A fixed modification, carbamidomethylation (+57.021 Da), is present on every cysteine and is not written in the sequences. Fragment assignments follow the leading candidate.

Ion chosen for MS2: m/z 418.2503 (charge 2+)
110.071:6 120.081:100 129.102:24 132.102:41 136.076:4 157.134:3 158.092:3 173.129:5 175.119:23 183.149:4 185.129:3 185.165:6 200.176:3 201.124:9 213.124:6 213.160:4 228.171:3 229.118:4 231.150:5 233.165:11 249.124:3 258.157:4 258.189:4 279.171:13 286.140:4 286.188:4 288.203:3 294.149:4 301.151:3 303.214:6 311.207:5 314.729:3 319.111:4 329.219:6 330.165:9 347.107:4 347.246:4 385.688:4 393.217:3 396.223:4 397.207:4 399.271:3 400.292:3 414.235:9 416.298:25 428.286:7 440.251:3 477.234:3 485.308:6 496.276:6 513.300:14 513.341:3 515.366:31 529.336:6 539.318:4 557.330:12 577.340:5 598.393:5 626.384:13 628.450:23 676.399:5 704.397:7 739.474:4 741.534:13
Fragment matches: y1 at 132.102 | y2 at 279.171 | b2 at 228.171 | b3 at 329.219 | b4 at 428.286 | b5 at 557.330 | b6 at 704.397 | b3-H2O at 311.207 | b5-H2O at 539.318 | a2 at 200.176 | a4 at 400.292 | a5 at 529.336 | a6 at 676.399 | internal-TVE at 330.165 | internal-TVEF at 477.234 | imm. F at 120.081
ID: KVTVEFI
Match probability: 95%
Close rivals: none close
Chemical formula: C40H66N8O11
Precursor mass error: +1.1 ppm
Explained intensity: 39%
Backbone bonds with an ion: 5 of 6
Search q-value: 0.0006
Neutral mass: 834.486 Da
Order taken from the database: K1-V2
Further peaks fit a co-eluting peptide: KGDLVLLVLKR, charge 3, m/z 418.62; its peaks: y1 at 175.119 | b3 at 301.151 | y2 at 303.214 | b4 at 414.235 | y3 at 416.298 | b5 at 513.300 | y4 at 515.366 | b6 at 626.384 | y5 at 628.450 | b7 at 739.474 | y6 at 741.534

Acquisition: Peptides were generated by digestion with trypsin. Spectra were recorded on Orbitrap Exploris 480 using HCD fragmentation.